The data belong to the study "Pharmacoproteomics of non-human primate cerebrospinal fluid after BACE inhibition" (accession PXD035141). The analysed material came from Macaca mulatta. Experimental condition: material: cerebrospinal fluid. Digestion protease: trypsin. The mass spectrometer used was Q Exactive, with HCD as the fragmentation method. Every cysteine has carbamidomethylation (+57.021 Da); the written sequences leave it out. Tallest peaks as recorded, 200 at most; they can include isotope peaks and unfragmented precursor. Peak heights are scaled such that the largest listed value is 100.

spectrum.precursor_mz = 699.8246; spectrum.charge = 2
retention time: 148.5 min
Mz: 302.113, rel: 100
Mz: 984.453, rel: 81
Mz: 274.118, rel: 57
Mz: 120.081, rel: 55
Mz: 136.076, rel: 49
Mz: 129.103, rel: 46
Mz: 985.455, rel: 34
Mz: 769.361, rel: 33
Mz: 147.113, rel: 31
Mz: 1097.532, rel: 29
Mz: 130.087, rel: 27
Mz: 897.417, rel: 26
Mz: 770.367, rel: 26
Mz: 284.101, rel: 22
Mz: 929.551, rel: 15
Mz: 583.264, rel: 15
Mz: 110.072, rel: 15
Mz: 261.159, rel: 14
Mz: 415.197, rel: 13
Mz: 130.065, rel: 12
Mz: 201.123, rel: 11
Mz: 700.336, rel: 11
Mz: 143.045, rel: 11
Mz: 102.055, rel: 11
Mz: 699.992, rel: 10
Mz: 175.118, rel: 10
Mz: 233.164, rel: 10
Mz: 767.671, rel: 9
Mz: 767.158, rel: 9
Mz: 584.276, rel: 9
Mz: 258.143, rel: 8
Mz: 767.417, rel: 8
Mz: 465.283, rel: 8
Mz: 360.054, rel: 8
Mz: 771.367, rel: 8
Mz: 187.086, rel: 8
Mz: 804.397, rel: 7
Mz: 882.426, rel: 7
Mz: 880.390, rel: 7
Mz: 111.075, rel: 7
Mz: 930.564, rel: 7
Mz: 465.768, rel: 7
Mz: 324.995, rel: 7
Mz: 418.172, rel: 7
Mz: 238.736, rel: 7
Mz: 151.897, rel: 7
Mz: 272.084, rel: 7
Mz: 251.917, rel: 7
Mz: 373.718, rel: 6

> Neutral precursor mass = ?
1397.635 Da, calculated as (m/z − 1.00728) × 2.

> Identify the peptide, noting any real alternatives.
DWLSQSVFTCR
Estimated probability: 99%
Other candidates: -

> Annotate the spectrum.
175.118 (y1) | 583.264 (y4) | 769.361 (y6) | 897.417 (y7) | 984.453 (y8) | 1097.532 (y9) | 302.113 (b2) | 415.197 (b3) | 880.390 (y7-NH3) | 284.101 (b2-H2O) | 274.118 (a2) | 201.123 (internal LS) | 120.081 (imm(F)) | 770.367 (y6+i) | 771.367 (y6+2i) | 985.455 (y8+i)

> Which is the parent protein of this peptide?
Ig-like domain-containing protein (EGK_18625, G7MWV9), residues 335 to 345 (not unique: other genes encoding it, 6).

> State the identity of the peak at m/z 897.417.
The peak at m/z 897.417 belongs to y7, i.e. the last 7 residues (QSVFTCR), charge 1+.